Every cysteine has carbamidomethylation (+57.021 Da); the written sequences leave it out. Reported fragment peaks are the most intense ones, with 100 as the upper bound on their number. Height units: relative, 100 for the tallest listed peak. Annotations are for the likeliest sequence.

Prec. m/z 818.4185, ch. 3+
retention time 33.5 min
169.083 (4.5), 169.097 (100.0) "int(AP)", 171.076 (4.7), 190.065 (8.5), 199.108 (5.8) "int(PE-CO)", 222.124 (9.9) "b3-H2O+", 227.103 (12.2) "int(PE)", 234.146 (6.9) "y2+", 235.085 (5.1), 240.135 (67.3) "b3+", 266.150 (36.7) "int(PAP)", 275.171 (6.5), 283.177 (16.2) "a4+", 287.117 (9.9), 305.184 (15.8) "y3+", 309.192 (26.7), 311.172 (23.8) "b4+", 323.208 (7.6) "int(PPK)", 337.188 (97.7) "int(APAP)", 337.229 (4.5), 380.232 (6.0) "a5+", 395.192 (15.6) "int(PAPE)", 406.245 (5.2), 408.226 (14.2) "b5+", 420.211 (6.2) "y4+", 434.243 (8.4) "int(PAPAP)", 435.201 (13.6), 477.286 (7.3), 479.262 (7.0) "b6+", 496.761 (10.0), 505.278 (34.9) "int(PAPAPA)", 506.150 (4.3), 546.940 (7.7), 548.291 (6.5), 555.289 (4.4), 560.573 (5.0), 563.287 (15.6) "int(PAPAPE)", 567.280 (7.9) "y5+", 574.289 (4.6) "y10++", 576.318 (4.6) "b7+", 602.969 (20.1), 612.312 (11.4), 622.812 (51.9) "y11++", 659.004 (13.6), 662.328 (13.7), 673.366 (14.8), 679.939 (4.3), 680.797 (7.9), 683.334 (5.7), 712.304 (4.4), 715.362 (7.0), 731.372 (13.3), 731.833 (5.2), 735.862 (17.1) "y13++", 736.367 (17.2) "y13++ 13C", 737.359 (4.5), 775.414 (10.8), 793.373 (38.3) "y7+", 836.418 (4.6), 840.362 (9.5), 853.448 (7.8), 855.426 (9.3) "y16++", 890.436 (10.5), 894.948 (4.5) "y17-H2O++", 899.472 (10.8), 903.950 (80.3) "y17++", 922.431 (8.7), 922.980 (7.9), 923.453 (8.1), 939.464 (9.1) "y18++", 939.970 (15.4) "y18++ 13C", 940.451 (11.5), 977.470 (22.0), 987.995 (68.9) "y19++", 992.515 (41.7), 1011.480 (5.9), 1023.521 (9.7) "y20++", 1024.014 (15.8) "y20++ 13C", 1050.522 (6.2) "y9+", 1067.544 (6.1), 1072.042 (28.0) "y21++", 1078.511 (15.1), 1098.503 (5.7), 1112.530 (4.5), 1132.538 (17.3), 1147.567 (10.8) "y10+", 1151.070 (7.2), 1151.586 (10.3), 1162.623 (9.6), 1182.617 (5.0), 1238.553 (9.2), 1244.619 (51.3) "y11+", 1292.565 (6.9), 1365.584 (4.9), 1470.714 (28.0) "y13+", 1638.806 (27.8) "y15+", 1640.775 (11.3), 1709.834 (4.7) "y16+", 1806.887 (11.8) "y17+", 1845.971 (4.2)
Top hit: AAPAPAPAPAPAPEPPKEPEFDASK, high
PTMs: none
Chemical formula: C112H169N27O35
Calculated mass: 2452.2274 Da
Backbone bonds with an ion: 17 of 24
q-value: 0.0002
Measured neutral mass: 2452.234 Da
Order not shown by the fragments: A1-P3, P11-A12, P13-E14, K17-E18, P19-E20, S24-K25

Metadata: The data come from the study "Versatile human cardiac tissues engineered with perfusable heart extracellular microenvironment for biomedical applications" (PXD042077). The origin of the sample is Sus scrofa domesticus. Recorded for this sample: material: decellularized heart extracellular matrix hydrogel. The digestion used trypsin. Which instrument and fragmentation? Q Exactive HF and HCD.